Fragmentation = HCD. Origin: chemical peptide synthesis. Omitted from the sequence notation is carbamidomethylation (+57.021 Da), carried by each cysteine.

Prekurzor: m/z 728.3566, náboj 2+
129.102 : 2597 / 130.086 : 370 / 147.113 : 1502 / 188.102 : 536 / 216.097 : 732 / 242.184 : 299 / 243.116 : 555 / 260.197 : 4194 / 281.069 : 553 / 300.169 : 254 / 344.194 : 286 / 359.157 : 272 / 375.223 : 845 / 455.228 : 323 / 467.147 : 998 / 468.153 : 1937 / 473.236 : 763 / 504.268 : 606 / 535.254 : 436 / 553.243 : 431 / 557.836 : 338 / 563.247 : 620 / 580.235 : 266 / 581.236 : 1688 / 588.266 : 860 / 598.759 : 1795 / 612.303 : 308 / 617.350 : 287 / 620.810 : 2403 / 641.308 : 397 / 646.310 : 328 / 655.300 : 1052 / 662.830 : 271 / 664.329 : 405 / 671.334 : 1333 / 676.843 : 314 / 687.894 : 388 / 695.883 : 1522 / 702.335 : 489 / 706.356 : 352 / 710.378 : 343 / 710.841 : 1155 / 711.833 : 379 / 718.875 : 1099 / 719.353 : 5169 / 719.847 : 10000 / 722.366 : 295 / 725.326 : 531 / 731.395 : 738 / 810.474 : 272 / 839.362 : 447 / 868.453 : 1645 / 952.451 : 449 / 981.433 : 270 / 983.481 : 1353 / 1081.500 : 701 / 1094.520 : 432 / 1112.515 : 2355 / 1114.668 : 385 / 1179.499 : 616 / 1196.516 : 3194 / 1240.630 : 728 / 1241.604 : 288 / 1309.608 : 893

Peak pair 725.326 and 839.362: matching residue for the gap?
The gap amounts to 114.036; the matching residue is asparagine (N) at residue mass 114.043.

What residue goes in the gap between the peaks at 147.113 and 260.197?
The residue matching the gap of 113.084 is leucine or isoleucine (L/I), residue mass 113.084.

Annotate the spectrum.
ion	m/z
y1-H2O	129.102
y1-NH3	130.086
y1	147.113
a2	188.102
b2	216.097
y2-H2O	242.184
y2	260.197
b3	344.194
y3	375.223
b4-H2O	455.228
b4	473.236
y4	504.268
b5	588.266
b10(2+)	598.759
y10-NH3(2+)	612.303
y5	617.350
y10(2+)	620.810
b11-H2O(2+)	646.310
b11(2+)	655.300
y11-NH3(2+)	662.830
y11(2+)	671.334
parent-H2O(2+)	719.353
parent-NH3(2+)	719.847
b6	725.326
y6	731.395
b7	839.362
y7	868.453
b8	952.451
y8	983.481
b9	1081.500
y9-H2O	1094.520
y9	1112.515
b10-NH3	1179.499
b10	1196.516
y10	1240.630
b11	1309.608

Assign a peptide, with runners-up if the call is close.
NTKEDHNLEDLK [0.99]

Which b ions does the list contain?
b2, b3, b4, b5, b6, b7, b8, b9, b10 and b11.